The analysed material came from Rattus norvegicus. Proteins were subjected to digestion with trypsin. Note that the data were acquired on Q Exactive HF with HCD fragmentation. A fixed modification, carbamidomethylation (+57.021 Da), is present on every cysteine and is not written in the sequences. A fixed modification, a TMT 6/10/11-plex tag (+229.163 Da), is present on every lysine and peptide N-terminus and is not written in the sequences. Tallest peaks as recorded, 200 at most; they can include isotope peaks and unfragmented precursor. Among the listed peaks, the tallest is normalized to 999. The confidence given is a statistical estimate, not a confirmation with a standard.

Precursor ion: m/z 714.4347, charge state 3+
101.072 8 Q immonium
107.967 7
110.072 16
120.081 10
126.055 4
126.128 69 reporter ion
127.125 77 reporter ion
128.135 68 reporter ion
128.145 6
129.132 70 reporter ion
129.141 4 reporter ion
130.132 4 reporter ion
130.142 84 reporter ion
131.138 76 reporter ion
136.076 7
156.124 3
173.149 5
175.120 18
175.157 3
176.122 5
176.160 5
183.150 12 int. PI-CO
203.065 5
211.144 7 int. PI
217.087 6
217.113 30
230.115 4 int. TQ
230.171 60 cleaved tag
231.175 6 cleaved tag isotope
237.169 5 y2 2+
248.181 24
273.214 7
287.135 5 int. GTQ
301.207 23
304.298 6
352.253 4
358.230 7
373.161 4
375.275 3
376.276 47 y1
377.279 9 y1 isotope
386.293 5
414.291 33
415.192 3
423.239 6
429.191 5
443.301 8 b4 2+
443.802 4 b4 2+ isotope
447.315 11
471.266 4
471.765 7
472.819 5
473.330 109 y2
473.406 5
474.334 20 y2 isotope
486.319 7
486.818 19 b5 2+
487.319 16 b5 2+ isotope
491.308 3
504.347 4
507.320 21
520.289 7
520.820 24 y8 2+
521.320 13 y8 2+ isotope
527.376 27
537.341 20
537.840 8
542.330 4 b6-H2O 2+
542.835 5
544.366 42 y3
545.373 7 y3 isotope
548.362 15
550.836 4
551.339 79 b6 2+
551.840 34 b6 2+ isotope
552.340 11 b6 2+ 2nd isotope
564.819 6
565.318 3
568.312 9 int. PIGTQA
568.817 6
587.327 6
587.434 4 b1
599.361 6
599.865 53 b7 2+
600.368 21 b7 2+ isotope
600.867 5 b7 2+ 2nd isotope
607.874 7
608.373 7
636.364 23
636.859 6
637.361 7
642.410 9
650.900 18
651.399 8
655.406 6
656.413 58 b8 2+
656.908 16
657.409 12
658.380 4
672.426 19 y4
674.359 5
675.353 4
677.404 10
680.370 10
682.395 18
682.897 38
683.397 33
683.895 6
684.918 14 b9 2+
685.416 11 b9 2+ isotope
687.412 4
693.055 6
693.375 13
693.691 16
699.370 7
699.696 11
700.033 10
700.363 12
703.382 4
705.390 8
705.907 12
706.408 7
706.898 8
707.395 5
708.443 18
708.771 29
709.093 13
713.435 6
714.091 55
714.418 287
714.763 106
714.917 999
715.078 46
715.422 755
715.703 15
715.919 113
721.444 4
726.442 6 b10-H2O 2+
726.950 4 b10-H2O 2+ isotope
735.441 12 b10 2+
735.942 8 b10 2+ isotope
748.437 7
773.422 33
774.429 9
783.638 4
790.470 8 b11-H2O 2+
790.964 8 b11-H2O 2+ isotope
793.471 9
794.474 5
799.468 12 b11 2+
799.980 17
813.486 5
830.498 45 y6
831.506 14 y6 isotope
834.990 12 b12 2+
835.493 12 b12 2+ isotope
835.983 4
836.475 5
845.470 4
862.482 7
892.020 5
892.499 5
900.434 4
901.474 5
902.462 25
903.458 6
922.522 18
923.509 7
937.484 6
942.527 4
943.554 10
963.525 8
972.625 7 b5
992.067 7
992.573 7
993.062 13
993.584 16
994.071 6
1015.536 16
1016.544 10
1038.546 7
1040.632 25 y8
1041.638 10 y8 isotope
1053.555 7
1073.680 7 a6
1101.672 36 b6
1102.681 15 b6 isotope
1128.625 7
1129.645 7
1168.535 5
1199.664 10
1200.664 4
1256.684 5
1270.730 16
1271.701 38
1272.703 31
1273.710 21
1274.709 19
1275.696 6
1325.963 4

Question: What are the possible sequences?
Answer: KLANSEPIGTQAPK - 0.99
Likely co-fragmented peptide: ALIEHEMK, 2+, precursor 714.92. Ions: b2 = 414.291 | y2 = 507.320 | b3 = 527.376 | y3 = 636.364 | y4 = 773.422 | y5 = 902.462 | b6 = 922.522 | y7 = 1128.625